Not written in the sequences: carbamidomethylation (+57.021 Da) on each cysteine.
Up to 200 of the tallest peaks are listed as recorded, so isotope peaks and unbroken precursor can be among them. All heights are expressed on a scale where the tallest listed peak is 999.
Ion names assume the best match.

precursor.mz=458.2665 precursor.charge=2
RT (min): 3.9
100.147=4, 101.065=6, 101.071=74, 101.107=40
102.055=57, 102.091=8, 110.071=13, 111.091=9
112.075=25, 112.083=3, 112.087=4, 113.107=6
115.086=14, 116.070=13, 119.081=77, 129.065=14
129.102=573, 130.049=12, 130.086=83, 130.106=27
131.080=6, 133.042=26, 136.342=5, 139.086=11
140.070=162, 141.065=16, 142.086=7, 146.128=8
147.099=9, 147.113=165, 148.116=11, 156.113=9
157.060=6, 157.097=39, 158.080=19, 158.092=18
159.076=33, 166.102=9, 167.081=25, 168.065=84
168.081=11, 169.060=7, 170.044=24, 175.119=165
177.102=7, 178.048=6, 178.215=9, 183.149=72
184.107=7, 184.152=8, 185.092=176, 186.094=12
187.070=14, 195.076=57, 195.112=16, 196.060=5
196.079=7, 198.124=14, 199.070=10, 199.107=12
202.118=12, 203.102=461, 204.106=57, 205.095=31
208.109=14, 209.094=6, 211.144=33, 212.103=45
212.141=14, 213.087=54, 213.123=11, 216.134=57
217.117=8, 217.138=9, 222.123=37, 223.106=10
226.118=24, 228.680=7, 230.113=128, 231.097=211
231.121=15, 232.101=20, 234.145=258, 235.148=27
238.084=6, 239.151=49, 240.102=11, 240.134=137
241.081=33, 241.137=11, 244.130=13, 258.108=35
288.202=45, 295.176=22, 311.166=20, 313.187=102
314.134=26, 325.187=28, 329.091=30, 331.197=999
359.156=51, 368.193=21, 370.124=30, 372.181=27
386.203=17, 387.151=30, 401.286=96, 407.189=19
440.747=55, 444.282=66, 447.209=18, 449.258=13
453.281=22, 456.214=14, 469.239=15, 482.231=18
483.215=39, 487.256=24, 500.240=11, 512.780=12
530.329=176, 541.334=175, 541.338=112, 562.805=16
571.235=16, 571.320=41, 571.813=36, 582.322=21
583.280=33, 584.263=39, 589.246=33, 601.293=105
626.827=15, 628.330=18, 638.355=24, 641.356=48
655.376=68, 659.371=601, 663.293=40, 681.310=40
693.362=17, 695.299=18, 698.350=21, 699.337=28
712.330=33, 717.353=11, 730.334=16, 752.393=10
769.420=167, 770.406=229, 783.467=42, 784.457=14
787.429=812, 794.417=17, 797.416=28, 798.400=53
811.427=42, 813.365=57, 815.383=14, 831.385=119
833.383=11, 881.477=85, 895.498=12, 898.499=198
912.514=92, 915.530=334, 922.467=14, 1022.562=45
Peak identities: 175.119 is y1 | 288.202 is y2 | 401.286 is y3 | 530.329 is y4 | 659.371 is y5 | 787.429 is y6 | 386.203 is b3 | 628.330 is b5 | 158.092 is y1-NH3 | 641.356 is y5-H2O | 769.420 is y6-H2O | 770.406 is y6-NH3 | 239.151 is b2-H2O | 240.134 is b2-NH3 | 368.193 is b3-H2O | 101.107 is a1 | 449.258 is p-H2O(2+) | 915.530 is p | 387.151 is internal-QEE | 101.071 is Q immonium | 102.055 is E immonium | 112.087 is R-NH3 immonium | 241.137 is b2-NH3 isotope
Proposed peptides:
- KQEELIR [80%]
- KQEELLR [20%]
These differ only by I and L, which have the same mass.

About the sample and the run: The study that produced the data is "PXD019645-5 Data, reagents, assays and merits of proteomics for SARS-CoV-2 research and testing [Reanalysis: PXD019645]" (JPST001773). The proteins underwent trypsin digestion. The data come from Orbitrap Fusion Lumos.